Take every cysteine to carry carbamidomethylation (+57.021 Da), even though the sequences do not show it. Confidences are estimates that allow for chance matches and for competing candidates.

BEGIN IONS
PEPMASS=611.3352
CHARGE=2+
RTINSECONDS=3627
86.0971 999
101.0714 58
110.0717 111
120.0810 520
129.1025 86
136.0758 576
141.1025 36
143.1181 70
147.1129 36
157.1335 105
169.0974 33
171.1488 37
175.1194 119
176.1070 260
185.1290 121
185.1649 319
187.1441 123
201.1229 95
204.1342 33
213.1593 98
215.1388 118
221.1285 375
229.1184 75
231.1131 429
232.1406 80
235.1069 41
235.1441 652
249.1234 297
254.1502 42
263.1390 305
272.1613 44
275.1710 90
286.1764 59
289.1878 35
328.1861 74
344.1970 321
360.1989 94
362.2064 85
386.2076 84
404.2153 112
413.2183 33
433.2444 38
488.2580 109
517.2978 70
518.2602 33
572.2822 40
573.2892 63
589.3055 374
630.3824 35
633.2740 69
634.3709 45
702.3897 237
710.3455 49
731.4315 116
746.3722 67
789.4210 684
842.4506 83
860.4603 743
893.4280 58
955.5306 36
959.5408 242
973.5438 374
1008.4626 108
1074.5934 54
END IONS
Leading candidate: FTLASLTQQGR
P(correct): 99%
Mods: none; Formula: C53H88N16O17; Bonds covered: 10 of 10; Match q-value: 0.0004; From protein: Valine--tRNA ligase (valS, Q1D3Z2); Organism: Myxococcus xanthus; Neutral mass: 1220.656 Da; Order taken from the database: none
Peaks accounted for: 86.0971 [imm L/I]; 101.0714 [imm Q]; 120.0810 [imm F]; 157.1335 [internal LA-CO]; 175.1194 [y1]; 185.1290 [internal LA]; 187.1441 [internal TL-CO]; 201.1229 [internal SL]; 215.1388 [internal TL]; 221.1285 [a2]; 231.1131 [b2-H2O]; 232.1406 [y2]; 249.1234 [b2]; 254.1502 [internal LAS-H2O]; 272.1613 [internal LAS]; 286.1764 [internal TLA]; 344.1970 [b3-H2O]; 360.1989 [y3]; 362.2064 [b3]; 386.2076 [y7-H2O++]; 433.2444 [b4]; 488.2580 [y4]; 572.2822 [y5-NH3]; 589.3055 [y5]; 702.3897 [y6]; 789.4210 [y7]; 842.4506 [y8-H2O]; 860.4603 [y8]; 955.5306 [y9-H2O]; 973.5438 [y9]; 1074.5934 [y10]

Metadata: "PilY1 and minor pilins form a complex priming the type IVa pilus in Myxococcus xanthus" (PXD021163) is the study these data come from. Biological source: Myxococcus xanthus DK 1622. Conditions of this sample: strain: DK1622 derivative. The digestion used trypsin. Instrument used: Q Exactive.